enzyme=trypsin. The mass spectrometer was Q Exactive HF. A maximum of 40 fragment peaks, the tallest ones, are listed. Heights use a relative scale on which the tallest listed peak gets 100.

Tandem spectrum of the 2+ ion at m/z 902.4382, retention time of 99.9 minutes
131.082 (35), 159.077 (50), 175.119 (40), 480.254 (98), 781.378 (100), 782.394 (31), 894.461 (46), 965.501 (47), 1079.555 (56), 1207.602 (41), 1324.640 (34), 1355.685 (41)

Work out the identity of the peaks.
ion	m/z
y1+	175.119
y4+	480.254
y7+	781.378
y8+	894.461
y9+	965.501
y10+	1079.555
y11+	1207.602
b2+	159.077
b13+	1324.640
a2+	131.082

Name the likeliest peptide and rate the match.
SAGSFFQNAIVSDSFAR
Conf.: 99%

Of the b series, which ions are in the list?
b2 and b13.

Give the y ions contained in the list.
y1, y4, y7, y8, y9, y10 and y11.